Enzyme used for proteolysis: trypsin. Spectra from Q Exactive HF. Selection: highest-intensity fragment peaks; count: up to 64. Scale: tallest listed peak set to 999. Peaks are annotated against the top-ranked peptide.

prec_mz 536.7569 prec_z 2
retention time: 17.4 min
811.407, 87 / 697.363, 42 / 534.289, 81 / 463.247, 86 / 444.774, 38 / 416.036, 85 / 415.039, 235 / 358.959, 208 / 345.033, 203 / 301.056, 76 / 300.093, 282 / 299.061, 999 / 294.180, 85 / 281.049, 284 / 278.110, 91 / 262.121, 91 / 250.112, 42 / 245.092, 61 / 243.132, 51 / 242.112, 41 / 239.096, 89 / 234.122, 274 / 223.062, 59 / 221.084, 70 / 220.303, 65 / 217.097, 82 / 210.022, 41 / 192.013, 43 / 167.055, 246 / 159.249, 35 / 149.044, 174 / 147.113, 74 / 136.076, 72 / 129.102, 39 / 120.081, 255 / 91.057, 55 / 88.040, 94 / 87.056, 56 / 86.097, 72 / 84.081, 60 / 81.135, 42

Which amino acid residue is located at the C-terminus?
K (lysine).

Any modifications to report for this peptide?
No, nothing to report.

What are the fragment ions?
84.081 -> immonium K-NH3; 87.056 -> a1; 120.081 -> immonium F; 129.102 -> y1-H2O; 136.076 -> immonium Y; 147.113 -> y1; 234.122 -> a2; 245.092 -> b2-NH3; 262.121 -> b2; 463.247 -> y4; 534.289 -> y5; 697.363 -> y6; 811.407 -> y7

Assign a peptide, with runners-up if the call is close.
- NFNYATQSK (confidence 99%)

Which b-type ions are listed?
b2.

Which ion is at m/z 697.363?
The ion at m/z 697.363 is y6, corresponding to the last 6 residues (YATQSK), charge 1+.

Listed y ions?
y1, y4, y5, y6 and y7.